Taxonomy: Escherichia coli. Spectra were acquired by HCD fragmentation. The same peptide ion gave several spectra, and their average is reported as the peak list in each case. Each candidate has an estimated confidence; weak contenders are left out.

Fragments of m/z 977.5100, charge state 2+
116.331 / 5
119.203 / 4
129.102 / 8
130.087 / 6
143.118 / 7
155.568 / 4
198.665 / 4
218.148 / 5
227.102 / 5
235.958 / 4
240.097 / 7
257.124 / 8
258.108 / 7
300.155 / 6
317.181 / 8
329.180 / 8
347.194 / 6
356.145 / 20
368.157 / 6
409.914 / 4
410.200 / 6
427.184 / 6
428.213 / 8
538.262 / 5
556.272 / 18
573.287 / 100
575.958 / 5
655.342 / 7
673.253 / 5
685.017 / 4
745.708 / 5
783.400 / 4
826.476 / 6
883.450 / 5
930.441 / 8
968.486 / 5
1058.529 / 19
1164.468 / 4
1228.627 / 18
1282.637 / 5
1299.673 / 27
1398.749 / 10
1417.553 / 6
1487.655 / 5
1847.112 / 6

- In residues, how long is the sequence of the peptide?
  A total of 18 residues.

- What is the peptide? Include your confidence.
  AVEQQVAGLKEEVPEEAK (near certain)

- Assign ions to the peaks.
  y2 218.148; y3 347.194; y5 573.287; y8 930.441; y9 1058.529; y11 1228.627; y12 1299.673; y13 1398.749; b3 300.155; b4 428.213; b5 556.272; b6 655.342; b8 783.400; y1-18 129.102; y1-17 130.087; y3-18 329.180; y16-18^2 883.450; b4-18 410.200; b5-18 538.262; a2 143.118; internal PE 227.102; internal EQ-18 240.097; internal QQ 257.124; internal EQ 258.108; internal PEE 356.145; internal PEEA 427.184

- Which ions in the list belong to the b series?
  b3, b4, b5, b6 and b8.